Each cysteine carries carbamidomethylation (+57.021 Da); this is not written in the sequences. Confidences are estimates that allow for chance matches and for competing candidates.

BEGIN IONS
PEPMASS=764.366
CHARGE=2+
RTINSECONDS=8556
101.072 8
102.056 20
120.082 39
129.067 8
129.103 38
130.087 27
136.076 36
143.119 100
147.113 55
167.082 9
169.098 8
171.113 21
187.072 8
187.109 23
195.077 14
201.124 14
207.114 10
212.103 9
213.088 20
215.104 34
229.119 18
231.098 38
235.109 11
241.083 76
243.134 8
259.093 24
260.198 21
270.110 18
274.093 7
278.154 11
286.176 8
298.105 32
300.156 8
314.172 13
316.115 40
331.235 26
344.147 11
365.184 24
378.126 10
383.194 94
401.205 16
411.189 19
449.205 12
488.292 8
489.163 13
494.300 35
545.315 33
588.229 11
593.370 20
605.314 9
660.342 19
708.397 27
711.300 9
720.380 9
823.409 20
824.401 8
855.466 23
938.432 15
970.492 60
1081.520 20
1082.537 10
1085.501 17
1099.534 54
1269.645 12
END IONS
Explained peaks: 143.119 = internal GI-CO, 241.083 = b2-H2O, 970.492 = y8, 147.113 = y1, 1099.534 = y9, 316.115 = b3, 120.082 = imm. F, 129.103 = y1-H2O, 231.098 = a2, 136.076 = imm. Y, 494.300 = y4, 215.104 = internal DV, 298.105 = b3-H2O, 130.087 = y1-NH3, 708.397 = y6, 331.235 = y3, 259.093 = b2, 855.466 = y7, 187.109 = internal DV-CO, 260.198 = y2, 171.113 = internal GI, 593.370 = y5, 102.056 = a1, 1081.520 = y9-H2O, 411.189 = b4-H2O, 1269.645 = y11, 449.205 = internal DVYA, 235.109 = internal YA, 207.114 = internal YA-CO, 243.134 = internal IE, 300.156 = internal EGI, 187.072 = internal EG
Best candidate: EEGIEN[Deamidated]FDVYAIK (prob. 0.99)
Modifications: deamidation on N6
Formula: C69H102N14O25
Calculated mass: 1526.7141 Da
Bonds covered: 11 of 12
Observed mass: 1526.717 Da
Order not fixed by the main ion series: none

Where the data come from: In terms of species, the sample is from Homo sapiens. Recorded for this sample: method: Q Exactive, LC-MS/MS. Digest: trypsin. For these spectra the fragmentation method was HCD.